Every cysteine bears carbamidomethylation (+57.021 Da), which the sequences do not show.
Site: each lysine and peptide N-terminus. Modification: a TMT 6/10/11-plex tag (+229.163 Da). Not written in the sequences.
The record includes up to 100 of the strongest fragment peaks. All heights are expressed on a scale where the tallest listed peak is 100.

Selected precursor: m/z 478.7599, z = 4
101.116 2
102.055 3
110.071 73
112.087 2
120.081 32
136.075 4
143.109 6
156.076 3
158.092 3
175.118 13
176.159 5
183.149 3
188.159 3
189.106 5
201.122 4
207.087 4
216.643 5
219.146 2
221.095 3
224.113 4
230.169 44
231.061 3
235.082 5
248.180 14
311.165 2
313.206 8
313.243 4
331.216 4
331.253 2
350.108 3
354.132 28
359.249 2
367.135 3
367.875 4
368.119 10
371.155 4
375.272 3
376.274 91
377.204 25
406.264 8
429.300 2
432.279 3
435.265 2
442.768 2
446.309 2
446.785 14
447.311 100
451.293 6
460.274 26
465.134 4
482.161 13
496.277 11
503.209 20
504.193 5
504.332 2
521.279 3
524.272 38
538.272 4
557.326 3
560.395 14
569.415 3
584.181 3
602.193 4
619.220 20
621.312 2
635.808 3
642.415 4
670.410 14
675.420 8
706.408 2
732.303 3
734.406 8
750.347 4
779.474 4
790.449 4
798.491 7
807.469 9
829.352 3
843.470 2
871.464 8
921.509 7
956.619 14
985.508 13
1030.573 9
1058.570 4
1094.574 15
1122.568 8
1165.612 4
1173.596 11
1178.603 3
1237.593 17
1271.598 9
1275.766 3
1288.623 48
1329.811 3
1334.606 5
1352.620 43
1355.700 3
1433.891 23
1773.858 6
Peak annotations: 376.274 -> y(1) +K, 447.311 -> y(2) +A, 560.395 -> y(3) +L, 675.420 -> y(4) +D, 790.449 -> y(5) +D, 521.279 -> y(7)^2+ +NH, 1178.603 -> y(8) +H, 377.204 -> b(1) +M[Oxidation], 524.272 -> b(2) +F, 734.406 -> b(4) +PL, 871.464 -> b(5) +H, 985.508 -> b(6) +N, 1122.568 -> b(7) +H, 1237.593 -> b(8) +D, 1352.620 -> b(9) +D, 359.249 -> y(1)-17, 429.300 -> y(2)-18, 460.274 -> b(2)-64, 557.326 -> b(3)-64, 670.410 -> b(4)-64, 807.469 -> b(5)-64, 921.509 -> b(6)-64, 1058.570 -> b(7)-64, 1173.596 -> b(8)-64, 1288.623 -> b(9)-64, 1334.606 -> b(9)-18, 496.277 -> a(2), 843.470 -> a(5), 1094.574 -> a(7), 231.061 -> DD internal, 367.135 -> NHD internal, 368.119 -> HDD internal, 482.161 -> NHDD internal, 504.193 -> HNHD internal, 110.071 -> Imm-H, 120.081 -> Imm-F, 230.169 -> intact tag
Suggested sequence: M[Oxidation]FPLHNHDDLAK - confident
Modified residues: oxidation on M1
Monoisotopic mass: 1911.0078 Da
Precursor mass error: +1.4 ppm
Bonds covered: 10 of 11
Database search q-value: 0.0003
Species: Nematostella vectensis
Precursor neutral mass: 1911.010 Da

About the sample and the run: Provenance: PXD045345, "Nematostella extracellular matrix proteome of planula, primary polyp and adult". Sample organism: Nematostella vectensis. Sample details: material: decellularized mesoglea (extracellular matrix). The proteins underwent trypsin digestion. The measurements were made on Q Exactive.